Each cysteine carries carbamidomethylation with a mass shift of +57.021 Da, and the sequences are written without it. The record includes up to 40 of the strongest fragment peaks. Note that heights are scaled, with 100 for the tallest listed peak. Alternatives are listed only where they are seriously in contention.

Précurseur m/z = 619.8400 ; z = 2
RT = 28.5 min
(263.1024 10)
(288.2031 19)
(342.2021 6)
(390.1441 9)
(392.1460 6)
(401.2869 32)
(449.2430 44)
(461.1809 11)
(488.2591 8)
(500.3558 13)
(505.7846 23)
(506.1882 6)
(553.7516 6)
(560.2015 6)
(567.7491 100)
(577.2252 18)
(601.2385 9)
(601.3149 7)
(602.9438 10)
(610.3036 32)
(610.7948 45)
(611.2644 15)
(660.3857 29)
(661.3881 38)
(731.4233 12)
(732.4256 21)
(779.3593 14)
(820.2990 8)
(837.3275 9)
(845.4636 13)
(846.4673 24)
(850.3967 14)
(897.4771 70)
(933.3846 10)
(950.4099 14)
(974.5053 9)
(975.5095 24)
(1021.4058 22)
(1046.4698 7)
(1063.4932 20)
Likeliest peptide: LDIPANTEPIR (0.90)
Molecular formula: C54H91N15O18
Theoretical neutral mass: 1237.6667 Da
Cleavages seen: 3 of 10
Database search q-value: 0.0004
Source protein: Peptidase T (pepT, P65805)
Residues: 343-353
Taxon: Staphylococcus aureus
Measured neutral mass: 1237.665 Da
Order not shown by the fragments: L1-D2, P4-P9, I10-R11
Ion assignments: y_2 at 288.2031 | y_8 at 897.4771 | y_8++ at 449.2430 | y_9++ at 505.7846 | b_3 at 342.2021

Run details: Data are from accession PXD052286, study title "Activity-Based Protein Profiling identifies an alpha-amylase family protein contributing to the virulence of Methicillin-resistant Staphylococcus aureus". Species of origin: Staphylococcus aureus. Activity-based protein profiling was used to find active retaining glycosidases in methicillin-resistant Staphylococcus aureus as possible drug targets. Live USA300 JE2 cells were labelled with a cocktail of three biotinylated glycosidase probes or with DMSO vehicle, in three biological replicates, and the probe-bound proteins were enriched on streptavidin and identified by LC-MS/MS. Candidate enzymes were then tested by CRISPRi silencing for growth, biofilm formation and virulence. Experimental condition: strain: USA300 JE2; material: cells; medium: tryptic soy agar with 100 mM MgCl2; time: 24 h growth; extract: streptavidin enrichment of probe-labelled proteins. Protein digestion was performed with trypsin. These are CID spectra acquired on LTQ Orbitrap.